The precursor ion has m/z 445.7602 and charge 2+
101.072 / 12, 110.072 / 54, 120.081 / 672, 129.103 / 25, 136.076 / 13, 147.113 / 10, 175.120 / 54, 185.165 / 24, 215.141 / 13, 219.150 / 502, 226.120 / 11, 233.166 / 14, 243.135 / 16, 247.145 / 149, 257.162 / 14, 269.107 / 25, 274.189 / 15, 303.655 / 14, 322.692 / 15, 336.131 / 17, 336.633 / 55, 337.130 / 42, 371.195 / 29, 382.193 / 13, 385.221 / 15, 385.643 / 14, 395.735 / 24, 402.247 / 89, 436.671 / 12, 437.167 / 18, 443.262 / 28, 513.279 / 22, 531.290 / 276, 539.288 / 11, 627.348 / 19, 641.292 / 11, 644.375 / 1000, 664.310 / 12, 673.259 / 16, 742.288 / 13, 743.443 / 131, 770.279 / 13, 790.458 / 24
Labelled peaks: y1 175.120 | y2 274.189 | y3 402.247 | y4 531.290 | y5 644.375 | y5++ 322.692 | y6 743.443 | b2 247.145 | y2-NH3 257.162 | y3-NH3 385.221 | y4-H2O 513.279 | y5-NH3 627.348 | a2 219.150 | internal-IE-CO 215.141 | internal-IE 243.135 | internal-IEQ 371.195 | imm. Q 101.072 | imm. F 120.081
Best candidate: FVIEQVR
Assignment confidence: 0.98
Other possibilities: none in contention
PTMs: none | Formula: C41H67N11O11 | Cleavages seen: 6 of 6 | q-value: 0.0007 | Precursor neutral mass: 889.506 Da

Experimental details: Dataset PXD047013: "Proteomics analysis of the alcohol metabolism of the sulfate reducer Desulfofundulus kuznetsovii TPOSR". Organism(s): Desulfofundulus sp. TPOSR. The protease used was trypsin. Spectra from Orbitrap Exploris 480, fragmentation method HCD.